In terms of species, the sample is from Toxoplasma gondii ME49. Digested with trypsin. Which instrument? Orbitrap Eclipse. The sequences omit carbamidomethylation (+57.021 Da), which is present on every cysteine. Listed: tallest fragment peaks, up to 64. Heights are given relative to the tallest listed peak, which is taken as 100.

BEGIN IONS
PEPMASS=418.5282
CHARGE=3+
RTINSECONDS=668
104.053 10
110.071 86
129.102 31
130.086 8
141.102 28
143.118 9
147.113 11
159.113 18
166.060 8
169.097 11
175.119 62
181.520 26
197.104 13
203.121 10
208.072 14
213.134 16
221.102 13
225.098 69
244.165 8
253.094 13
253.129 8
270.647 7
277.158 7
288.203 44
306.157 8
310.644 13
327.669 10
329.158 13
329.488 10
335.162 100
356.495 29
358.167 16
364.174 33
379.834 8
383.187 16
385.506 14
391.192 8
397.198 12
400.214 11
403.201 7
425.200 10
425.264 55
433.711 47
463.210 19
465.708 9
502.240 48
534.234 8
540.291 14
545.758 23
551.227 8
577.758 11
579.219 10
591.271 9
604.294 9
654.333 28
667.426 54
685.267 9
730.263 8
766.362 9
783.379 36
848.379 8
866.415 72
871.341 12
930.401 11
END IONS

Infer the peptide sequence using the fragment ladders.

Precursor m/z = 418.5282, charge = 3+, neutral mass = 1252.563 Da.

y series, C-terminal end first, starting from the mass of water plus a proton (19.018):
y1 175.119: +156.101 = R
y2 288.203: +113.084 = L/I
y3 425.264: +137.061 = H
y4 540.291: +115.027 = D
y5 654.333: +114.042 = N
y6 783.379: +129.046 = E
y7 930.401: +147.022 = M(+15.99)
The whole peptide (MH+) lies 323.17 above the last y ion, matching a stretch of undetermined residues

Combined: <gap 323.17>M(ox)ENDHLR. These steps give only the mass of each gap. I and L are not distinguished.

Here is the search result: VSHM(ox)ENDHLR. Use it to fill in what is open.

The gap of 323.17 is VSH, calculated 323.159.
Total: 1252.562 Da calculated, 1252.563 Da from the precursor.

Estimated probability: 99%
Identified fragments: y1 175.119, y2 288.203, y3 425.264, y3²⁺ 213.134, y4 540.291, y4²⁺ 270.647, y5 654.333, y5²⁺ 327.669, y6 783.379, y7 930.401, y7²⁺ 465.708, y8²⁺ 534.234, y8³⁺ 356.495, y9²⁺ 577.758, y9³⁺ 385.506, y6-NH3 766.362, y6-H2O²⁺ 383.187, y7-CH4SO 866.415, y7-CH4SO²⁺ 433.711, y8-CH4SO²⁺ 502.240, y9-CH4SO²⁺ 545.758, b2-H2O 169.097, b3-H2O 306.157, a2 159.113, precursor-CH4SO³⁺ 397.198, immonium M 104.053, immonium H 110.071